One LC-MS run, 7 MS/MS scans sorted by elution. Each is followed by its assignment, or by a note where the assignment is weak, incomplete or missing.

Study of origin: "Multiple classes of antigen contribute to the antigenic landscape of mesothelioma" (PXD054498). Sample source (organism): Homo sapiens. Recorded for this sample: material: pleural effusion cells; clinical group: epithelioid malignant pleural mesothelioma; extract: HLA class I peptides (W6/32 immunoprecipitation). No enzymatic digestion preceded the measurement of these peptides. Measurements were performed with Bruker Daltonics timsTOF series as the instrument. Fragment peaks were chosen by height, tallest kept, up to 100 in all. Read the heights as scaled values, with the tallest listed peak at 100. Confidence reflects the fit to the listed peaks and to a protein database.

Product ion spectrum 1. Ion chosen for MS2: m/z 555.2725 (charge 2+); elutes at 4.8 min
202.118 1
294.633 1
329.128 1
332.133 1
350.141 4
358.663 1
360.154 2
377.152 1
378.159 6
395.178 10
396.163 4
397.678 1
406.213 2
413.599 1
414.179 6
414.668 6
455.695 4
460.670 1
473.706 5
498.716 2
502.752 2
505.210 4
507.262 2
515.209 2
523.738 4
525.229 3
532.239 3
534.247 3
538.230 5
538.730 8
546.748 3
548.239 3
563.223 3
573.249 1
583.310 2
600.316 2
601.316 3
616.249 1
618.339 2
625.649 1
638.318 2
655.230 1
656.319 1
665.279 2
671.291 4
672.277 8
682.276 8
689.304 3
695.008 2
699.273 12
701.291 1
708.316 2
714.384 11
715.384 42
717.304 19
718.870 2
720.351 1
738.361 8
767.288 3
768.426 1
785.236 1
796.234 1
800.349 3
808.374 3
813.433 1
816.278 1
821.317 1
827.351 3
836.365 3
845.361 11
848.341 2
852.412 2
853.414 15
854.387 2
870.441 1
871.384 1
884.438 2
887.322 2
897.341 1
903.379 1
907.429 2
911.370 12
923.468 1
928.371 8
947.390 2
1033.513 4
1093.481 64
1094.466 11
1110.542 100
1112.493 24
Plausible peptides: no peptide assigned

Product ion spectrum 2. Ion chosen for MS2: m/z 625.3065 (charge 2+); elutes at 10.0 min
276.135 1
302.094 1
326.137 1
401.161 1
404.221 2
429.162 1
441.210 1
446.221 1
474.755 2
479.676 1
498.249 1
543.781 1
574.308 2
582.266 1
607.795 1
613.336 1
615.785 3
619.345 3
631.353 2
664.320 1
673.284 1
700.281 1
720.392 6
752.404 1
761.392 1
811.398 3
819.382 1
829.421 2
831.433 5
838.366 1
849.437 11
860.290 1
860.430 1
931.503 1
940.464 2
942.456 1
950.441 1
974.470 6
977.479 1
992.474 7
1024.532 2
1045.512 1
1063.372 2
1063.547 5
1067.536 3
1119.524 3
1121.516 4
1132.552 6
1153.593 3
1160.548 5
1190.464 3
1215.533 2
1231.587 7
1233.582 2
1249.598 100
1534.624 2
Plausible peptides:
  GEDVETSKKWA (near certain, 99%)
Matched intensity: 67% | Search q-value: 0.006 | Protein: Endothelial differentiation-related factor 1 (EDF1, O60869) | Position in protein: 35-45
Peak identities:
y2 276.135
b3 302.094
b4 401.161
y3 404.221
internal ETSK 446.221
y8(2+) 474.755
y5 619.345
b7-H2O 700.281
y6 720.392
y7-H2O 831.433
y7 849.437
b9 974.470
y9-H2O 1045.512
y9 1063.547
a10 1132.552
b10 1160.548
parent 1249.598

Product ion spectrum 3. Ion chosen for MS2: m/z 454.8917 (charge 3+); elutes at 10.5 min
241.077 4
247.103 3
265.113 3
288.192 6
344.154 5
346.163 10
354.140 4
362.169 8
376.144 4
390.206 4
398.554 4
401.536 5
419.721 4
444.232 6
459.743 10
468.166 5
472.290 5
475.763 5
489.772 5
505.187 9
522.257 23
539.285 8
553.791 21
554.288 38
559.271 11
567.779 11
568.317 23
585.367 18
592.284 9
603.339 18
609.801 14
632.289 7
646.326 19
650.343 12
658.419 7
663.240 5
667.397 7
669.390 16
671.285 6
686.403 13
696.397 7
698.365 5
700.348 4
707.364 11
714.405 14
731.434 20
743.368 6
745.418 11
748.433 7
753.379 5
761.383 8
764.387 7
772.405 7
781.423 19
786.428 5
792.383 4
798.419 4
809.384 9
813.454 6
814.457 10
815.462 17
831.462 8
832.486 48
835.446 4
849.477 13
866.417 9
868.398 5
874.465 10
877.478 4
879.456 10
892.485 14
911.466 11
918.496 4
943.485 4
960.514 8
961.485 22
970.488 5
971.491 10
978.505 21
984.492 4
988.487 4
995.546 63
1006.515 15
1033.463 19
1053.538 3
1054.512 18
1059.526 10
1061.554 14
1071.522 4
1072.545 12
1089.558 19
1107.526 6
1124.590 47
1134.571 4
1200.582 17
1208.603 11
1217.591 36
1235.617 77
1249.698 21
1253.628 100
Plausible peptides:
  EVTDHNLHELR (likely, 65%)
Peak identities:
y2 288.192
y7(2+) 459.743
y4 554.288
y9-NH3(2+) 559.271
y9(2+) 567.779
y5-NH3 650.343
y5 667.397
y6-NH3 764.387
y6 781.423
b7-NH3 792.383
b7 809.384
y7 918.496
y9 1134.571

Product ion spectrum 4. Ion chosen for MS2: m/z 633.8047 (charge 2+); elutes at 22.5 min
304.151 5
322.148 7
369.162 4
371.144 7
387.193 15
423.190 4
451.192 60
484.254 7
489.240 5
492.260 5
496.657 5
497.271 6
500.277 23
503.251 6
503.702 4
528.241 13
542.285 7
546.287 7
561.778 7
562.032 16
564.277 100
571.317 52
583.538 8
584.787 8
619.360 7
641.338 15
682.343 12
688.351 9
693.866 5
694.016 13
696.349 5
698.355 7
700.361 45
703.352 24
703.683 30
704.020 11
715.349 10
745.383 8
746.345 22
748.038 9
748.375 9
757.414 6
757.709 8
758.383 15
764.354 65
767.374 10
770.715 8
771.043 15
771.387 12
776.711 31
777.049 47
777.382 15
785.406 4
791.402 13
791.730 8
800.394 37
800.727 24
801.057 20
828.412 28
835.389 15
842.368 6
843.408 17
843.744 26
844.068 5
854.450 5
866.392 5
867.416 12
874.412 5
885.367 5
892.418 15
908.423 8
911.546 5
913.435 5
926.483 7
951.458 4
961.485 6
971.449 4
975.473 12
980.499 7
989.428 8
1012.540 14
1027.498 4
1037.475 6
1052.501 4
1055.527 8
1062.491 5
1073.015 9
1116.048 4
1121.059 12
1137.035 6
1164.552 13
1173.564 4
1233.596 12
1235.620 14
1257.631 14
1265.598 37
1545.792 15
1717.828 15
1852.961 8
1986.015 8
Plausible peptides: unknown

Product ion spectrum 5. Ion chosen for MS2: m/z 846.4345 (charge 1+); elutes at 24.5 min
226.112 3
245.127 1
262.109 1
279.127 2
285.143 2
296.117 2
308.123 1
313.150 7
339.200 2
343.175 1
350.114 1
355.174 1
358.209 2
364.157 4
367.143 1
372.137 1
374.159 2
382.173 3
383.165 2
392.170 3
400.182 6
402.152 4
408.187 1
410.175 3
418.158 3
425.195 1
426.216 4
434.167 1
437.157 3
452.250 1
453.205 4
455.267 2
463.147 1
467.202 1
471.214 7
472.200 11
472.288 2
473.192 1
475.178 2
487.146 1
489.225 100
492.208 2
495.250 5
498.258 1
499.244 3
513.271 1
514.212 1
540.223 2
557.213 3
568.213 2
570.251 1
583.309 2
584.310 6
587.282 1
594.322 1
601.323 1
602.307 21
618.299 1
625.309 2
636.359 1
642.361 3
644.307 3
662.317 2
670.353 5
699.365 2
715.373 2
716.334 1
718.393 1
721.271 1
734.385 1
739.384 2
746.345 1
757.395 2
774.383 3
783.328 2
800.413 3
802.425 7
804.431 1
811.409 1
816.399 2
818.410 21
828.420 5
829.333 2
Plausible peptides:
  MLLPQSSA (very likely, 95%)
Matched intensity: 58% | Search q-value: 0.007 | Protein: Protein VAC14 homolog (VAC14, Q08AM6) | Position in protein: 702-709
Peak identities:
internal PQ 226.112
b2 245.127
internal PQS 313.150
internal LPQ 339.200
b3 358.209
y4-H2O 374.159
y4 392.170
internal PQSS 400.182
b4 455.267
y5-H2O 471.214
y5-NH3 472.200
y5 489.225
b5 583.309
y6-H2O 584.310
y6 602.307
a6 642.361
b6 670.353
y7 715.373
b7-H2O 739.384
b7 757.395
parent-H2O 828.420

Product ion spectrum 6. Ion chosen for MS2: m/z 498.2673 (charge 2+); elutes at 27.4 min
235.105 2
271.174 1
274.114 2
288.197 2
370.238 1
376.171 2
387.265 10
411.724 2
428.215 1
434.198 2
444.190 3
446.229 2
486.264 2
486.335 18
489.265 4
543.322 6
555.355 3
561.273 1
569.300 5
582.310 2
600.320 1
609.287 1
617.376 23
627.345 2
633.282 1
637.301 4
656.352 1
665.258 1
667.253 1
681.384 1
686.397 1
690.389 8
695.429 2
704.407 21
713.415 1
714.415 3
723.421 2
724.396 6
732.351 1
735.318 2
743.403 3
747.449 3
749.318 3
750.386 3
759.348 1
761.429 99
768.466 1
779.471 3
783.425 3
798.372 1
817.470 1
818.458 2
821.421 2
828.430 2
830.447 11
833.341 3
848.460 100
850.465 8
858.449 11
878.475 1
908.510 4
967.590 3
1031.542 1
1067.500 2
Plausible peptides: no peptide assigned

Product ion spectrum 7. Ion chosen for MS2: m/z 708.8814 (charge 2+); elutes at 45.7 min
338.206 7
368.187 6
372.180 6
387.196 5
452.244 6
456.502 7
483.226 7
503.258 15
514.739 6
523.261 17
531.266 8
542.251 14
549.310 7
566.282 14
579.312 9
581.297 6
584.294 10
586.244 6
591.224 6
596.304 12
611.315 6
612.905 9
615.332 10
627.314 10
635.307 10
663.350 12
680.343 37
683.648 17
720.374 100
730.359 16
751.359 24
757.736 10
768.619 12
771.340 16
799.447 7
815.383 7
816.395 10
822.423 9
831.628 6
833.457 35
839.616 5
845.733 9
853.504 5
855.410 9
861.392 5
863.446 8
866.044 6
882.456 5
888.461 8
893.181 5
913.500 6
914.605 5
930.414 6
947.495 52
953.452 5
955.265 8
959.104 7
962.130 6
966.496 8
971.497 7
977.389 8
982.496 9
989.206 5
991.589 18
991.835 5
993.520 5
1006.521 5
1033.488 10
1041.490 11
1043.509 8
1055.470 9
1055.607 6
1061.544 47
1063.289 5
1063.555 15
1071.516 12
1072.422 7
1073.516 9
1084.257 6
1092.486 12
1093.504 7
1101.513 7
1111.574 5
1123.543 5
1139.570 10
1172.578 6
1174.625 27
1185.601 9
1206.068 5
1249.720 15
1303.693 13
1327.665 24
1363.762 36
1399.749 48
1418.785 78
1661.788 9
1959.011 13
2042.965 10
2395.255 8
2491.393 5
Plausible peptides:
  ELLNNLGNFINR (near certain, 99%)
Matched intensity: 30% | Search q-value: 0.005 | Protein: Methionine--tRNA ligase, cytoplasmic (MARS1, P56192) | Position in protein: 645-656
Peak identities:
b3-H2O 338.206
b4-H2O 452.244
y9(2+) 531.266
y4 549.310
b5-H2O 566.282
y10-NH3(2+) 579.312
b5 584.294
y5 663.350
b6-NH3 680.343
y6 720.374
y7 833.457
y8 947.495
y9 1061.544
b10-NH3 1111.574
y10 1174.625